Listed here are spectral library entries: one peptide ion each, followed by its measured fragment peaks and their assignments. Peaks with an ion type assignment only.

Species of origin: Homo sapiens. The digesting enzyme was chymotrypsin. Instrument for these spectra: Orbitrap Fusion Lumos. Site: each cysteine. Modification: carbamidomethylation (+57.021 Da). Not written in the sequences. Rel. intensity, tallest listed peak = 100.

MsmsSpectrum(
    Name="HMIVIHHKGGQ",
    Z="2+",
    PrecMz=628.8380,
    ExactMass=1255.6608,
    peak_mz=[110.07, 147.08, 217.14, 241.11, 245.13, 261.12, 266.16, 269.11, 275.12, 344.20, 364.18, 372.19, 382.19, 388.71, 389.21, 403.22, 434.73, 463.30, 481.26, 487.28, 494.79, 498.78, 509.25, 526.27, 527.28, 555.80, 560.30, 566.35, 594.34, 619.83, 620.33, 663.33, 703.40, 731.40, 776.41, 840.47, 868.46, 875.48, 971.53, 988.57, 1119.61],
    intensity=[53, 4, 3, 20, 2, 2, 14, 100, 5, 3, 25, 2, 29, 2, 31, 5, 6, 4, 23, 3, 4, 24, 3, 38, 12, 9, 15, 2, 19, 13, 16, 33, 8, 19, 24, 5, 7, 43, 5, 80, 30],
    annotation=["immonium H", "y_1", "MI-CO internal", "a_2", "MI internal", "y_3", "HK internal", "b_2", "HH internal", "MIV internal", "b_3-H2O", "y_4-NH3", "b_3", "y_7++", "y_4", "HHK internal", "b_7++", "IVIH internal", "b_4", "VIHH internal", "y_9++", "b_8++", "y_5-NH3", "y_5", "b_9++", "b_10++", "y_10++", "a_5", "b_5", "prec-H2O++", "prec-NH3++", "y_6", "a_6", "b_6", "y_7", "a_7", "b_7", "y_8", "y_9-NH3", "y_9", "y_10"]
)
Assignment confidence: 0.99

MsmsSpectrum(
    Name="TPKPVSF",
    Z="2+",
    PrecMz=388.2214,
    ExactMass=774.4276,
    peak_mz=[120.08, 166.09, 169.13, 171.11, 187.11, 197.13, 199.11, 226.15, 235.11, 253.12, 284.16, 296.68, 309.19, 327.20, 328.69, 337.70, 379.21, 412.25, 422.28, 424.25, 431.23, 449.24, 495.33, 505.31, 509.31, 523.32, 559.32, 577.33, 592.35, 610.36, 674.39],
    intensity=[84, 100, 10, 14, 3, 13, 10, 24, 9, 37, 13, 2, 8, 17, 5, 16, 3, 7, 3, 4, 4, 17, 3, 5, 6, 24, 3, 13, 11, 17, 8],
    annotation=["immonium F", "y_1", "PV-CO internal", "a_2", "VS internal", "PV internal", "b_2", "PK internal", "y_2-H2O", "y_2", "PVS internal", "b_6-H2O++", "b_3-H2O", "b_3", "y_6-H2O++", "y_6++", "prec-H2O++", "KPVS internal", "PKPV internal", "b_4", "y_4-H2O", "y_4", "a_5", "b_5-H2O", "PKPVS internal", "b_5", "y_5-H2O", "y_5", "b_6-H2O", "b_6", "y_6"]
)
Assignment confidence: 0.99

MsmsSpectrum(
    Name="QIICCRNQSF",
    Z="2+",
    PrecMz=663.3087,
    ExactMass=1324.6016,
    peak_mz=[101.07, 120.08, 133.04, 166.09, 214.15, 216.10, 224.14, 225.12, 242.15, 253.12, 274.12, 337.22, 338.20, 355.23, 363.16, 477.68, 486.19, 528.25, 528.74, 571.76, 580.77, 651.32, 654.30, 794.32, 811.35, 814.37, 831.40, 928.41, 945.44, 954.35, 971.38, 1056.46, 1067.44, 1073.49, 1084.46, 1197.55],
    intensity=[4, 9, 7, 14, 69, 4, 19, 4, 31, 16, 4, 7, 9, 7, 3, 4, 4, 8, 10, 9, 5, 10, 83, 5, 25, 4, 3, 9, 4, 12, 76, 9, 7, 3, 100, 6],
    annotation=["a_1", "immonium F", "immonium C(cam)", "y_1", "a_2", "QS internal", "b_2-H2O", "b_2-NH3", "b_2", "y_2", "IC internal", "b_3-H2O", "b_3-NH3", "b_3", "y_3-H2O", "y_7-NH3++", "y_7++", "b_8-H2O++", "b_8-NH3++", "b_9-H2O++", "b_9++", "y_5", "prec-H2O++", "y_6-NH3", "y_6", "b_6-NH3", "b_6", "b_7-NH3", "b_7", "y_7-NH3", "y_7", "b_8-NH3", "y_8-NH3", "b_8", "y_8", "y_9"]
)
Assignment confidence: 0.99

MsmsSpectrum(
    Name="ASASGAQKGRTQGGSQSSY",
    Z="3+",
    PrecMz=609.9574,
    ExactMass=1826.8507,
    peak_mz=[131.08, 136.08, 159.08, 175.07, 182.08, 212.10, 216.10, 251.10, 269.11, 289.15, 317.14, 427.19, 555.25, 573.27, 663.83, 672.83, 692.33, 719.34, 727.85, 736.86, 758.38, 771.37, 780.38, 799.88, 800.38, 814.89, 815.38, 823.89, 835.39, 878.91, 879.41],
    intensity=[11, 49, 18, 6, 100, 17, 4, 7, 48, 4, 6, 6, 4, 7, 8, 19, 10, 5, 11, 45, 7, 43, 35, 9, 11, 27, 33, 32, 14, 4, 5],
    annotation=["a_2", "immonium Y", "b_2", "SS internal", "y_1", "b_3-H2O", "SQ internal", "y_2-H2O", "y_2", "a_4", "b_4", "b_6-H2O", "b_7-H2O", "b_7", "b_15-H2O++", "b_15++", "y_13++", "y_14-NH3++", "y_14++", "b_16++", "b_9", "b_17-H2O++", "b_17++", "y_16++", "y_16++ M+1", "b_18-H2O++", "b_18-NH3++", "b_18++", "y_17++", "y_18++", "y_18++ M+1"]
)
Assignment confidence: 0.99

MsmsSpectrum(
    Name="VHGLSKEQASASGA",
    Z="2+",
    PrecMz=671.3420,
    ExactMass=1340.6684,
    peak_mz=[101.07, 110.07, 145.06, 147.08, 159.08, 209.14, 234.11, 237.13, 246.11, 287.13, 294.15, 305.15, 379.25, 392.18, 407.24, 463.22, 475.75, 476.26, 494.27, 510.27, 519.27, 545.78, 554.79, 589.30, 598.31, 612.80, 617.81, 618.30, 621.81, 626.81, 733.39, 848.42, 879.46, 935.45, 950.51, 1020.52, 1037.53, 1048.52, 1080.58, 1088.54, 1090.55, 1105.55, 1108.58],
    intensity=[4, 12, 13, 11, 6, 18, 20, 100, 5, 3, 19, 3, 5, 5, 9, 5, 3, 5, 6, 6, 7, 9, 14, 10, 10, 7, 6, 3, 41, 7, 5, 4, 8, 16, 13, 4, 8, 6, 3, 6, 4, 76, 10],
    annotation=["immonium Q", "immonium H", "SG internal", "y_2", "AS internal", "a_2", "y_3", "b_2", "SAS internal", "y_4-H2O", "b_3", "y_4", "a_4", "y_5", "b_4", "y_6", "b_9++", "b_5-H2O", "b_5", "b_10-H2O++", "b_10++", "b_11-H2O++", "b_11++", "b_12-H2O++", "b_12++", "y_13-H2O++", "b_13-H2O++", "b_13-NH3++", "y_13++", "b_13++", "b_7-H2O", "y_9", "b_8", "y_10", "b_9", "b_10-NH3", "b_10", "y_11", "a_11", "y_12-NH3", "b_11-H2O", "y_12", "b_11"]
)
Assignment confidence: 0.99

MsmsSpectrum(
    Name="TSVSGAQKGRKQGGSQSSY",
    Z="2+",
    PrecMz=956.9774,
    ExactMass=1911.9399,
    peak_mz=[187.11, 189.09, 216.10, 270.14, 697.34, 769.89, 770.40, 779.41, 779.91, 813.41, 813.90, 822.92, 857.44, 857.94, 862.94, 866.44, 866.94, 906.44, 941.42, 947.97, 948.47, 972.53, 1100.62, 1154.55, 1228.68, 1282.64, 1410.70, 1411.73, 1538.75],
    intensity=[6, 15, 6, 16, 10, 13, 15, 17, 22, 28, 32, 25, 10, 13, 11, 23, 34, 11, 8, 40, 100, 9, 17, 36, 19, 27, 9, 12, 8],
    annotation=["SV internal", "b_2", "SQ internal", "b_3-H2O", "y_13-NH3++", "y_15++", "b_16-H2O++", "b_16++", "b_16++ M+1", "y_16++", "b_17-H2O++", "b_17++", "b_18-H2O++", "b_18-NH3++", "y_17++", "b_18++", "b_18++ M+1", "y_18++", "y_9", "prec-H2O++", "prec-NH3++", "b_10", "b_11", "y_11", "b_12", "y_12", "y_13", "b_15-H2O", "y_15"]
)
Assignment confidence: 0.99